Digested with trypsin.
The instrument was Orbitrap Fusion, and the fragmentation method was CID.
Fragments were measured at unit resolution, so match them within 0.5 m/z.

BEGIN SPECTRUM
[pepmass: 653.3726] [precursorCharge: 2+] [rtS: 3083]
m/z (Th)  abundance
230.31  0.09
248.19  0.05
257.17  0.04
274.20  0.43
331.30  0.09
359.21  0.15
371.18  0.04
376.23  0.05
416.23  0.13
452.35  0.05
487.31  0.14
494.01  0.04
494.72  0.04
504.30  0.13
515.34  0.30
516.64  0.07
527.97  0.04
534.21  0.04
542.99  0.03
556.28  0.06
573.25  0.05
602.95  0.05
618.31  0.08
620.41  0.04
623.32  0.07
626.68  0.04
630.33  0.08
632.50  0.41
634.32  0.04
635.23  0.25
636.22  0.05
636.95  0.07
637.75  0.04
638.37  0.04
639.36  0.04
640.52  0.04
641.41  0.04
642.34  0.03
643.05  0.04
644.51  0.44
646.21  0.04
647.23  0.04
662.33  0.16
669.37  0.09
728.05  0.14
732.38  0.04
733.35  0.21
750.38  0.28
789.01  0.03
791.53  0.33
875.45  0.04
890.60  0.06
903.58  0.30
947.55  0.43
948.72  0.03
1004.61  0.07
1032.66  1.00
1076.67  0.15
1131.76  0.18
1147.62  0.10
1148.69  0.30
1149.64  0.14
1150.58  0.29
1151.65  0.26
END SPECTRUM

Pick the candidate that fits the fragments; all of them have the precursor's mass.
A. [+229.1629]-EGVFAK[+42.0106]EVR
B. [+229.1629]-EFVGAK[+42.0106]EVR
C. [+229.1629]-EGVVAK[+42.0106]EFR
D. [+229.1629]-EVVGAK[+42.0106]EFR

[+229.1629]-EGVFAK[+42.0106]EVR, choice A.

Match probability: 0.99
Assignments:
| m/z | ion |
|---|---|
| 274.20 | y2 +VR |
| 573.25 | y4 +K[+42.0106]E |
| 791.53 | y6 +FA |
| 890.60 | y7 +V |
| 947.55 | y8 +G |
| 359.21 | b1 +[+229.1629]-E |
| 416.23 | b2 +G |
| 515.34 | b3 +V |
| 662.33 | b4 +F |
| 733.35 | b5 +A |
| 903.58 | b6 +K[+42.0106] |
| 1032.66 | b7 +E |
| 1131.76 | b8 +V |
| 257.17 | y2-NH3 |
| 556.28 | y4-NH3 |
| 331.30 | a1 |
| 487.31 | a3 |
| 1004.61 | a7 |
| 948.72 | y8 isotope |